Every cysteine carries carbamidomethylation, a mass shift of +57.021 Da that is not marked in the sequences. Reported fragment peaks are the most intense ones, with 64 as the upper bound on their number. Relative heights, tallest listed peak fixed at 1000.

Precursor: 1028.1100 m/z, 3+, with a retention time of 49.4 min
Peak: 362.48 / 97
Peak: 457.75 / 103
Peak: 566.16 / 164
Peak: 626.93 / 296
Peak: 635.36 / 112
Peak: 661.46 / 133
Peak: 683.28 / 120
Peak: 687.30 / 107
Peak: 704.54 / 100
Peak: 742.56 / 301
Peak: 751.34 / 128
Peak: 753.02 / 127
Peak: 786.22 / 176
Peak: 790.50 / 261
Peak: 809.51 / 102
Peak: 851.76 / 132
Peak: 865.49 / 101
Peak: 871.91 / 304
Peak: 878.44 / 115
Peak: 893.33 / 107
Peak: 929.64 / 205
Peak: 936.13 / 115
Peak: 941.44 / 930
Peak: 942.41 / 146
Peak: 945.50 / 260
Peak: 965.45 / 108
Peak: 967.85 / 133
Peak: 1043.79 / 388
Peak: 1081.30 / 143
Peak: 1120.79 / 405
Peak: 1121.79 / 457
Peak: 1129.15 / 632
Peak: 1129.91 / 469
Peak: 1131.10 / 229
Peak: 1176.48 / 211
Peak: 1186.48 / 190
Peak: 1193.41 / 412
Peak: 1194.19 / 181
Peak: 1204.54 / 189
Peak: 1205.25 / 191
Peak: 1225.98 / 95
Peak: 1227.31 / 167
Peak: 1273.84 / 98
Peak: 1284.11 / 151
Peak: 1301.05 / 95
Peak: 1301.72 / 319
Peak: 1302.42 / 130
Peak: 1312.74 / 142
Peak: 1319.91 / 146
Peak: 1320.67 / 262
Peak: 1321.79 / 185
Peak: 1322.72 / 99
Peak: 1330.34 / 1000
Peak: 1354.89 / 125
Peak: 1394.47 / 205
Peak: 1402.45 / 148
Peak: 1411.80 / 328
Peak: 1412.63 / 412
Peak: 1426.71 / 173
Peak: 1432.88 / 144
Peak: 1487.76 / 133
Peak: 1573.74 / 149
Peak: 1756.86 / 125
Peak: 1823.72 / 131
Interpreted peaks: 635.36 [y5], 878.44 [y7 +KD], 871.91 [y14²⁺], 929.64 [y15²⁺ +N[+0.9840]], 1043.79 [y17²⁺ +NN], 1129.15 [y19²⁺ +GN], 753.02 [y19³⁺], 1193.41 [y20²⁺ +Q], 1301.72 [y22²⁺ +GC], 1330.34 [y23²⁺ +G], 1411.80 [y24²⁺ +Y], 941.44 [y24³⁺], 1487.76 [b13], 851.76 [b15²⁺ +QS], 865.49 [b8-H2O]
Match: FIYGGCQGNNNN[+0.9840]FQSENVCKDICSQK
Probability: 0.45
Next best: FIYGGCQGNNNNFQSEN[+0.9840]VCKDICSQK (confidence 0.10); FIYGGCQGNNN[+0.9840]NFQSENVCKDICSQK (confidence 0.10); FIYGGCQGNN[+0.9840]NNFQSENVCKDICSQK (confidence 0.10); something unlisted (confidence 0.25)
The site of the modification is ambiguous.
Observed mass: 3081.308 Da

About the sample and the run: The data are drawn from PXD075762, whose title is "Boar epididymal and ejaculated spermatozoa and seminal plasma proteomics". The sample was obtained from Sus scrofa domesticus. Experimental condition: strain: Pietrain; material: epididymal spermatozoa; health: mature fertile; fraction: gel band 18; extract: SDS extraction, SDS-PAGE in-gel tryptic digest. The proteins were cleaved with trypsin. The mass spectrometer used was LTQ Orbitrap Velos, with CID as the fragmentation method. Fragments were measured at unit resolution, so match them within 0.5 m/z.